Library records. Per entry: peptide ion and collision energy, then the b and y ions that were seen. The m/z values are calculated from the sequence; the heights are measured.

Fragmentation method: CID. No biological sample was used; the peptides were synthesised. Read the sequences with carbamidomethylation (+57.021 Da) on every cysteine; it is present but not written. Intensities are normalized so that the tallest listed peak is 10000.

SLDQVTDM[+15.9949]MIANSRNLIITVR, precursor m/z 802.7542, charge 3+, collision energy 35
316.1503:300 <b3>
375.2350:100 <y3>
444.2089:400 <b4>
488.3191:300 <y4>
492.8193:100 <y8++>
536.3353:700 <y9++>
543.2773:700 <b5>
593.3568:1000 <y10++>
601.4032:500 <y5>
628.8753:2300 <y11++>
644.3250:300 <b6>
685.4174:800 <y12++>
714.4872:400 <y6>
750.9376:600 <y13++>
759.3519:500 <b7>
789.8661:200 <b14++>
824.4553:700 <y14++>
828.5302:200 <y7>
846.8876:300 <b15++>
881.9688:1700 <y15++>
903.4297:500 <b16++>
906.3873:200 <b8>
932.4926:10000 <y16++>
959.9717:500 <b17++>
982.0268:4500 <y17++>
984.6313:200 <y8>
1016.5137:400 <b18++>
1037.4279:700 <b9>
1046.0562:1700 <y18++>
1067.0376:300 <b19++>
1071.6633:300 <y9>
1103.5696:3701 <y19++>
1116.5718:200 <b20++>
1150.5118:300 <b10>
1221.5490:100 <b11>

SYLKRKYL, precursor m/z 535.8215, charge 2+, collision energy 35
246.6445:215 <b4++>
251.1026:2795 <b2>
295.1652:1183 <y2>
324.6950:323 <b5++>
354.2318:968 <y5++>
364.1867:430 <b3>
388.7425:3547 <b6++>
410.7738:5698 <y6++>
423.2602:1613 <y3>
470.2742:10000 <b7++>
492.2816:2258 <b4>
579.3613:2043 <y4>
648.3828:968 <b5>
707.4563:4302 <y5>
776.4777:2473 <b6>
820.5403:3872 <y6>
939.5411:215 <b7>

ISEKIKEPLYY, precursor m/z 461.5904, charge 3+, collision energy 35
182.0812:1500 <y1>
201.1234:200 <b2>
345.1445:700 <y2>
519.8134:1000 <b9++>
571.3450:100 <b5>
591.8239:300 <y9++>
601.3450:10000 <b10++>
635.3399:1100 <y10++>

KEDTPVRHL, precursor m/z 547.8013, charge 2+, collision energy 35
258.1448:526 <b2>
269.1608:789 <y2>
311.1952:1053 <y5++>
361.7190:526 <y6++>
373.1718:2368 <b3>
419.2325:1053 <y7++>
425.2619:1578 <y3>
474.2195:5000 <b4>
482.2540:10000 <b8++>
483.7538:6313 <y8++>
524.3303:5527 <y4>
621.3831:6055 <y5>
670.3406:2106 <b6>
722.4308:7104 <y6>
826.4418:1578 <b7>
837.4577:3420 <y7>
966.5003:4473 <y8>

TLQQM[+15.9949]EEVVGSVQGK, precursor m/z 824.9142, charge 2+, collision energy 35
332.1928:1100 <y3>
343.1976:300 <b3>
387.2294:200 <y8++>
431.2613:1200 <y4>
471.2562:300 <b4>
516.2720:200 <y10++>
518.2933:1500 <y5>
575.3148:10000 <y6>
618.2916:600 <b5>
653.8190:500 <y12++>
674.3832:6099 <y7>
717.8483:5698 <y13++>
747.3342:600 <b6>
773.4516:1899 <y8>
774.3903:900 <y14++>
876.3768:700 <b7>
902.4942:1400 <y9>
975.4452:2600 <b8>
1031.5367:1899 <y10>
1074.5135:3899 <b9>
1131.5350:900 <b10>
1178.5721:1700 <y11>
1218.5671:700 <b11>
1306.6307:1801 <y12>
1317.6355:600 <b12>
1434.6893:300 <y13>
1445.6941:800 <b13>
1502.7156:200 <b14>

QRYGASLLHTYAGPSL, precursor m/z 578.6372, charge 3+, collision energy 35
316.1867:900 <y3>
373.2082:1100 <y4>
388.7061:100 <b7++>
444.2453:800 <y5>
445.2481:400 <b8++>
448.2303:300 <b3>
505.2518:500 <b4>
513.7776:1700 <b9++>
536.2953:1200 <y10++>
564.3015:700 <b10++>
643.8406:100 <y13++>
645.8331:2400 <b11++>
663.3209:200 <b6>
681.3517:6802 <b12++>
708.3563:100 <y7>
709.8624:9502 <b13++>
725.3723:200 <y14++>
758.3888:300 <b14++>
776.4050:200 <b7>
801.9048:10000 <b15++>
803.4229:3799 <y15++>
845.4152:100 <y8>
889.4890:100 <b8>
1026.5480:200 <b9>

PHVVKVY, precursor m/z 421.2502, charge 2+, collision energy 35
182.0812:2500 <y1>
217.1315:300 <b4++>
235.1190:10000 <b2>
281.1496:1300 <y2>
330.7132:3301 <b6++>
334.1874:1200 <b3>
372.7238:9399 <y6++>
409.2445:900 <y3>
433.2558:900 <b4>
508.3130:2600 <y4>
561.3508:1400 <b5>
607.3813:6401 <y5>
660.4191:1899 <b6>
744.4403:600 <y6>

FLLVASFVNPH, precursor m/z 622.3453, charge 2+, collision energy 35
253.1295:1100 <y2>
261.1598:2600 <b2>
367.1725:3701 <y3>
374.2438:3301 <b3>
435.7271:100 <y8++>
466.2408:4500 <y4>
473.3122:4099 <b4>
492.2691:1899 <y9++>
544.3494:4600 <b5>
548.8111:500 <y10++>
613.3093:4600 <y5>
631.3813:700 <b6>
700.3413:6802 <y6>
771.3784:10000 <y7>
778.4498:2400 <b7>
870.4468:5000 <y8>
877.5182:4600 <b8>
983.5309:3301 <y9>
991.5612:1200 <b9>

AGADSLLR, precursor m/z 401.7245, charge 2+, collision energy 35
129.0659:2400 <b2>
175.1190:3899 <y1>
200.1030:3401 <b3>
288.2030:3999 <y2>
315.1299:5200 <b4>
337.6952:2500 <y6++>
366.2060:2600 <y7++>
488.3191:8301 <y4>
515.2460:1200 <b6>
603.3461:10000 <y5>
628.3301:1801 <b7>
674.3832:7798 <y6>
731.4046:3301 <y7>

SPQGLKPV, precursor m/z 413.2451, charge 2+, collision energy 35
185.0921:1700 <b2>
215.1390:10000 <y2>
313.1506:700 <b3>
321.2027:4099 <y6++>
343.2340:4199 <y3>
354.7056:1500 <b7++>
370.1721:7300 <b4>
456.3181:1000 <y4>
483.2562:4800 <b5>
513.3395:7500 <y5>
611.3511:7402 <b6>
641.3981:2500 <y6>

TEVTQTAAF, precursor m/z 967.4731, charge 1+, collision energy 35
330.1660:423 <b3>
431.2137:282 <b4>
537.2667:845 <y5>
559.2722:986 <b5>
638.3144:1691 <y6>
660.3199:1549 <b6>
731.3570:5210 <b7>
737.3828:282 <y7>
802.3941:10000 <b8>

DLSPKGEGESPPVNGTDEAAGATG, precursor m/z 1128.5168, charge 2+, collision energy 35
376.1827:300 <y5>
447.2198:200 <y6>
541.2980:200 <b5>
576.2624:200 <y7>
598.3195:1400 <b6>
691.2893:200 <y8>
727.3621:1300 <b7>
783.3757:300 <b16++>
784.3835:300 <b8>
792.3370:300 <y9>
849.3585:1000 <y10>
905.4105:200 <b18++>
913.4261:1801 <b9>
922.4189:200 <y20++>
940.9291:500 <b19++>
963.4014:3000 <y11>
970.9453:9702 <y21++>
976.4476:3101 <b20++>
1000.4582:7002 <b10>
1004.9584:700 <b21++>
1014.4612:6001 <y22++>
1040.4769:6499 <b22++>
1062.4698:700 <y12>
1071.0033:1400 <y23++>
1091.0007:4500 <b23++>
1097.5110:600 <b11>
1159.5226:500 <y13>
1256.5753:10000 <y14>
1293.6321:2900 <b13>
1343.6074:2300 <y15>
1407.6750:1801 <b14>
1464.6965:300 <b15>
1472.6499:100 <y16>
1529.6714:900 <y17>
1565.7441:700 <b16>
1658.7140:100 <y18>
1680.7711:400 <b17>
1715.7355:500 <y19>
1809.8137:500 <b18>
1880.8508:800 <b19>
1951.8879:300 <b20>

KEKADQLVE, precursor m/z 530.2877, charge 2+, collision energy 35
247.1288:1200 <y2>
258.1448:300 <b2>
286.6556:200 <b5++>
360.2129:200 <y3>
386.2398:400 <b3>
407.2269:900 <b7++>
457.2769:10000 <b4>
466.2402:300 <y8++>
488.2715:700 <y4>
572.3038:1500 <b5>
700.3624:900 <b6>
802.4305:400 <y7>
813.4465:2400 <b7>
912.5149:1100 <b8>
931.4731:900 <y8>

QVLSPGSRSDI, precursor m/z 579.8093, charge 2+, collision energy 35
228.1343:667 <b2>
334.1609:333 <y3>
341.2183:1000 <b3>
366.1878:2834 <y7++>
409.7038:3000 <y8++>
428.2504:1166 <b4>
456.7485:333 <b9++>
466.2458:1166 <y9++>
490.2620:500 <y4>
514.2620:3167 <b10++>
515.7800:667 <y10++>
525.3031:500 <b5>
634.3155:333 <y6>
731.3682:10000 <y7>
818.4003:3333 <y8>
825.4577:333 <b8>
931.4843:2834 <y9>